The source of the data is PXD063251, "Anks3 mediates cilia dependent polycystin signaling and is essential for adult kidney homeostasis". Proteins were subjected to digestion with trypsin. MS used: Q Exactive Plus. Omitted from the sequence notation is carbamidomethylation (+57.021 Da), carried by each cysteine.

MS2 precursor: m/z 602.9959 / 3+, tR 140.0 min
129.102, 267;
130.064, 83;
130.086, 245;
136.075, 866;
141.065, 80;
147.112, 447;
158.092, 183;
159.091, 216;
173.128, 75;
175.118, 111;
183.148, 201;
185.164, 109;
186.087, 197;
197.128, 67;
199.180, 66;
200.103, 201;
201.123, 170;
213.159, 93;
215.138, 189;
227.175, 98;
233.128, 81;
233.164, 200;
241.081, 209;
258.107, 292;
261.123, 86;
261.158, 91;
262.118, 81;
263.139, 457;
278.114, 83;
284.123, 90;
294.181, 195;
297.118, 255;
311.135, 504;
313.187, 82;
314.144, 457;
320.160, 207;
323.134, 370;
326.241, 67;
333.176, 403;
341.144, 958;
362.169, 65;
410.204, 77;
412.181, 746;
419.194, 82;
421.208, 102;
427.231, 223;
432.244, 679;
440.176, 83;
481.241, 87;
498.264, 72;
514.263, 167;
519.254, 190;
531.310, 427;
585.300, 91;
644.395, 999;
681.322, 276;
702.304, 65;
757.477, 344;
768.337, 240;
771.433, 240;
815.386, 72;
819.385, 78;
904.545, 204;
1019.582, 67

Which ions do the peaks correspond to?
y1 +K 147.112 | y3 +GE 333.176 | y4 +V 432.244 | y5 +V 531.310 | y6 +L 644.395 | y7 +I 757.477 | y8 +F 904.545 | b2 +NA 186.087 | b3 +Q 314.144 | b4 +L 427.231 | b5 +A 498.264 | y1-H2O 129.102 | y1-NH3 130.086 | b3-NH3 297.118 | b4-NH3 410.204 | b5-NH3 481.241 | a2 158.092 | LV-CO internal 185.164 | IL-CO internal 199.180 | AQ internal 200.103 | LV internal 213.159 | IL internal 227.175 | FI-CO internal 233.164 | FI internal 261.158 | NF internal 262.118 | YN internal 278.114 | AQL internal 313.187 | ILV internal 326.241 | Imm-Y 136.075

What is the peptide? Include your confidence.
NAQLAQYNFILVVGEK
Probability correct: 99%

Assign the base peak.
Ion y6 is the peak at m/z 644.395: the last 6 residues (LVVGEK), charge 1+.

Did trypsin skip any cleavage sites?
Missed sites: 0.